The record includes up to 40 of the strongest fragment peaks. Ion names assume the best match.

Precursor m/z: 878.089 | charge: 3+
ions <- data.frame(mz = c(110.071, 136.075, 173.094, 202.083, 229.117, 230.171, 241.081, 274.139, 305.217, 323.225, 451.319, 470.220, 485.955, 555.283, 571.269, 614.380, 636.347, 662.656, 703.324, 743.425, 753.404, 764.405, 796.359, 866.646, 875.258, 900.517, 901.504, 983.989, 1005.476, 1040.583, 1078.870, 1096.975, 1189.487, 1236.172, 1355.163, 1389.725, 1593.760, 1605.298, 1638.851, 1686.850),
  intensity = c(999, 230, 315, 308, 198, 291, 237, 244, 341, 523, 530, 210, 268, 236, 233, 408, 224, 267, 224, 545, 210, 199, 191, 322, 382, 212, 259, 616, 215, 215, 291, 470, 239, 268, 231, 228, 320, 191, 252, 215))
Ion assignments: 136.075 = immonium Y, 173.094 = b2, 274.139 = b3, 451.319 = y1, 571.269 = b6-H2O, 614.380 = y2, 743.425 = y3
Candidate sequences:
1) TATSLDLEWDNSEAEVQEYK[+304.2071], probability 90%
Elemental formula: C108[13C]7H175N25[15N]2O43
Monoisotopic mass: 2631.2513 Da
Bonds covered: 5 of 19
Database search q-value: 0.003
Protein match: Tenascin-R (TNR, Q92752)
Protein positions: 606-625
Organism: Homo sapiens
Precursor neutral mass: 2631.245 Da
Residues the ladder does not order: T1-A2, S4-Q17

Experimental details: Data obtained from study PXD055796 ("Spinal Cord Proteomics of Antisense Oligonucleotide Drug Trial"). The sample originates from Homo sapiens. The sample: run type: fraction series; material: spinal cord tissue; extract: high-pH reversed-phase peptide fraction; fraction: 28. Digest: trypsin. Precursors were fragmented using HCD; instrument: Orbitrap Astral.